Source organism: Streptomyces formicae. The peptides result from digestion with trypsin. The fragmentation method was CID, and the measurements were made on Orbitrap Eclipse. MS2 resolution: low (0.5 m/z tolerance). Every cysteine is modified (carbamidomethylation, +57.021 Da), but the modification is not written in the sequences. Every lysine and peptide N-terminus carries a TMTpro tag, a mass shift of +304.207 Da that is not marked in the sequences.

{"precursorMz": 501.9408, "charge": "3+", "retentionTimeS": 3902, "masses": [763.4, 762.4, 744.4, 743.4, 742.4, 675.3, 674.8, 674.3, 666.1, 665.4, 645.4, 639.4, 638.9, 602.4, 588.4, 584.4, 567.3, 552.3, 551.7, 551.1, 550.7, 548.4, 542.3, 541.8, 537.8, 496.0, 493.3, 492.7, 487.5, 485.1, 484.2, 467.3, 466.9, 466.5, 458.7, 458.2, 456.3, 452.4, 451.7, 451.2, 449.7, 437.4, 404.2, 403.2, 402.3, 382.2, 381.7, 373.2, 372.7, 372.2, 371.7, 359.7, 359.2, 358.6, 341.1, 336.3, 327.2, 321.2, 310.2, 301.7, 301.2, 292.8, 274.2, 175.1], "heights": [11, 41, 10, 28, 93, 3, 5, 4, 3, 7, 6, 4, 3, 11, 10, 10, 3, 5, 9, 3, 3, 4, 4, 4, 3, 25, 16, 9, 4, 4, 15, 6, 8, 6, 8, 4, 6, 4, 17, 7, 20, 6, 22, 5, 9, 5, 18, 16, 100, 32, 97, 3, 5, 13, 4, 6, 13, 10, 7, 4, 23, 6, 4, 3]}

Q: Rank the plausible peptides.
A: VPTCPGWQVR
Conf.: secure, 99%

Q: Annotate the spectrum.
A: 175.1 y1, 274.2 y2, 402.3 y3, 588.4 y4, 645.4 y5, 742.4 y6, 371.7 y6²⁺, 451.7 y7²⁺, 404.2 b1, 602.4 b3, 762.4 b4, 551.7 b7²⁺, 665.4 b9²⁺, 493.3 y8-H2O²⁺, 584.4 b3-H2O, 449.7 b6-H2O²⁺, 496.0 parent-H2O³⁺, 743.4 y6 isotope, 763.4 b4 isotope

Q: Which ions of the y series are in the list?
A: y1, y2, y3, y4, y5, y6 and y7.